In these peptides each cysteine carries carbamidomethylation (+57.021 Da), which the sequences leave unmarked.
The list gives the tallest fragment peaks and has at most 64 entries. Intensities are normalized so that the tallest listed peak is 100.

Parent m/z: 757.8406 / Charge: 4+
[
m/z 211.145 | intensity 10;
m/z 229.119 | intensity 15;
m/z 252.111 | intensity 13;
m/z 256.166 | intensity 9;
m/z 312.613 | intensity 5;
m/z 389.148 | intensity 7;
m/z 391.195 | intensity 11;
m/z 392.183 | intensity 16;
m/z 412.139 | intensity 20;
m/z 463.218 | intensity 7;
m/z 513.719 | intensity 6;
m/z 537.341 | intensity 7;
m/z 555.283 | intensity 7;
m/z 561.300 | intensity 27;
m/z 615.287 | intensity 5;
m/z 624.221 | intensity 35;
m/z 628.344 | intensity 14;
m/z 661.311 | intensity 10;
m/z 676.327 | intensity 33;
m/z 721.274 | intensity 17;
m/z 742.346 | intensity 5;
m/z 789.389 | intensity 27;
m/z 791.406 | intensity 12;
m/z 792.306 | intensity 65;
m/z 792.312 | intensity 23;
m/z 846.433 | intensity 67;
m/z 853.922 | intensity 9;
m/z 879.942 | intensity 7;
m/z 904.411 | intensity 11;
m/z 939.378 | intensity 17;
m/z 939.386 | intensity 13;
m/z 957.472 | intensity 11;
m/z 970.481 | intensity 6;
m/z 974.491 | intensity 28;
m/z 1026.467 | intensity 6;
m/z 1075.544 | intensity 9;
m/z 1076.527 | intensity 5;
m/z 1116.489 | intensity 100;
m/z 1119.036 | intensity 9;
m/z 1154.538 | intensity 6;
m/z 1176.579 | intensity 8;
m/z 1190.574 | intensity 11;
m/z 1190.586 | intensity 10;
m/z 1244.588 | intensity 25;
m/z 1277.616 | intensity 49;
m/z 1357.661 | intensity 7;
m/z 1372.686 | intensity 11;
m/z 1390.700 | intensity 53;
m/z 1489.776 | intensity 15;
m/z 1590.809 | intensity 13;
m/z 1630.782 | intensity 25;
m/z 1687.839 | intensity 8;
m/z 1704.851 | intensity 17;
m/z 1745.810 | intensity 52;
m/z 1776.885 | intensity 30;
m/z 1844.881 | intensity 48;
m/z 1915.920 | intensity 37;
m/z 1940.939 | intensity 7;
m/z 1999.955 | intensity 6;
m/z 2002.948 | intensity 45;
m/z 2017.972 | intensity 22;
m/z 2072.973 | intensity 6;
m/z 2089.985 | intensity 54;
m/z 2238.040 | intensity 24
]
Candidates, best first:
#1 NHCPDPAFSSAVDLCLKPDDQYWHR: secure
Modified residues: only the fixed ones; Elemental formula: C132H190N38O41S2; Mass error: -2.0 ppm; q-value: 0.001; Protein match: Uncharacterized protein si:ch211-183d21.1 (si:ch211-183d21.1, A0AC58ISJ4); Species: Danio rerio; Residues the ladder does not order: N1-H2, P4-D5, L14-C15, P18-D19, Q21-R25
Matched peaks: 229.119 -> internal-DL, 252.111 -> b2, 312.613 -> b5 2+, 389.148 -> internal-DLC, 412.139 -> b3, 624.221 -> b5, 721.274 -> b6, 789.389 -> y5, 792.312 -> b7, 904.411 -> y6, 939.378 -> b8, 1116.489 -> y8, 1119.036 -> y18 2+, 1154.538 -> y19 2+, 1244.588 -> y9, 1357.661 -> y10, 1630.782 -> y12, 1745.810 -> y13, 1844.881 -> y14, 1915.920 -> y15, 2002.948 -> y16, 2072.973 -> y17-NH3, 2089.985 -> y17

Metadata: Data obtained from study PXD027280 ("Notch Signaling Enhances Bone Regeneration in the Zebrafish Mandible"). Sampled organism(s): Danio rerio. The sample: material: regenerating mandible tissue. The proteins had been digested by trypsin. For these measurements the instrument was Q Exactive HF. The software merged each recognised isotope cluster into one peak at charge 1.